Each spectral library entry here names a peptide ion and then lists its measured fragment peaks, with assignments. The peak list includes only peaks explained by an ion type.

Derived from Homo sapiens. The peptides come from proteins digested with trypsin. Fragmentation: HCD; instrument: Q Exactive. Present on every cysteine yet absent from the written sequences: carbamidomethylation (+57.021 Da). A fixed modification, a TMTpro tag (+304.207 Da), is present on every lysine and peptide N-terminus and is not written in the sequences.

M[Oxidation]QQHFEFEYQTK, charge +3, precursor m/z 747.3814
101.071[103] imm(Q)
110.072[999] imm(H)
120.081[225] imm(F)
136.076[115] imm(Y)
249.123[68] FE-CO internal
257.140[62] HF-CO internal
277.118[149] FE internal
285.134[92] HF internal
305.214[147] whole tag
396.166[54] HFE-H2O internal
414.177[37] HFE internal
423.216[277] b4²⁺
451.320[307] y1
452.250[159] b1
496.751[86] b5²⁺
516.310[132] b2-CH4SO
552.367[349] y2
561.272[169] b6²⁺
580.308[128] b2
644.368[425] b3-CH4SO
662.411[38] y3-H2O
663.399[257] y3-NH3
680.371[46] a3
680.426[128] y3
699.327[39] b8²⁺
708.367[274] b3
781.427[89] b4-CH4SO
843.489[154] y4
972.534[49] y5
1119.601[46] y6
Confidence in the match: firm

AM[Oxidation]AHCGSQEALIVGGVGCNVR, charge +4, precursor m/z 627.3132
101.071[46] imm(Q)
102.055[90] imm(E)
110.071[206] imm(H)
157.097[68] VG internal
175.119[270] y1
186.124[55] NV-CO internal
214.118[112] NV internal
218.059[79] CG internal
274.187[53] y2
305.214[63] whole tag
332.102[58] GCN internal
366.195[74] b4²⁺
371.204[56] y3-NH3
376.251[60] b1
388.230[48] y3
431.171[46] VGCN internal
446.210[106] b5²⁺
474.720[112] b6²⁺
509.232[120] b7-H2O²⁺
518.237[167] b7²⁺
548.260[75] y4
573.261[179] b8-H2O²⁺
582.266[318] b8²⁺
594.324[74] b3
605.282[475] y5
637.782[56] b9-H2O²⁺
646.787[907] b9²⁺
667.384[74] b4-CH4SO
673.301[76] b10-H2O²⁺
682.306[878] b10²⁺
704.347[67] y6
731.383[128] b4
738.848[201] b11²⁺
761.371[292] y7
801.366[63] y8-NH3
818.393[999] y8
917.461[426] y9
1030.546[69] y10
Confidence in the match: firm

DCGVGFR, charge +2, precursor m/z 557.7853
112.087[157] imm(R-NH3)
120.081[435] imm(F)
158.092[271] y1-NH3
175.119[999] y1
305.214[367] whole tag
317.128[82] CGV internal
322.188[64] y2
362.182[137] y3-NH3
379.209[77] y3
420.241[138] b1
637.293[226] b3
678.301[78] y6-NH3
695.329[972] y6
708.366[78] a4
736.360[104] b4
793.385[107] b5
Confidence in the match: good

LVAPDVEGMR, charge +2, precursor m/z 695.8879
102.055[157] imm(E)
112.087[110] imm(R-NH3)
158.092[205] y1-NH3
175.119[580] y1
284.124[116] APD internal
305.214[666] whole tag
312.156[131] PDV internal
346.155[101] y3-NH3
363.181[559] y3
390.303[237] a1
418.299[537] b1
441.198[105] PDVE internal
517.367[274] b2
588.404[246] b3
591.292[999] y5
786.348[84] y7-NH3
800.486[186] b5
803.373[159] y7
874.406[132] y8
973.476[153] y9
Confidence in the match: firm

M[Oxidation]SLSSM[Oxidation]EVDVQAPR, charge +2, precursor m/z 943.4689
175.119[81] y1
255.145[239] y2-NH3
272.171[154] y2
305.214[92] whole tag
326.182[77] y3-NH3
343.209[97] y3
452.249[82] b1
471.267[72] y4
475.283[78] b2-CH4SO
539.285[59] b2
570.335[999] y5
588.368[84] b3-CH4SO
624.375[38] a3
652.364[45] b3
675.396[70] b4-CH4SO
685.360[54] y6
739.399[45] b4
762.433[40] b5-CH4SO
784.432[113] y7
911.469[238] precursor-CH4SO²⁺
913.476[79] y8
996.508[70] y9-CH4SO
1038.505[40] b7-CH4SO
1083.542[74] y10-CH4SO
1170.575[123] y11-CH4SO
1252.603[56] b9-CH4SO
1283.658[93] y12-CH4SO
1370.689[175] y13-CH4SO
Confidence in the match: firm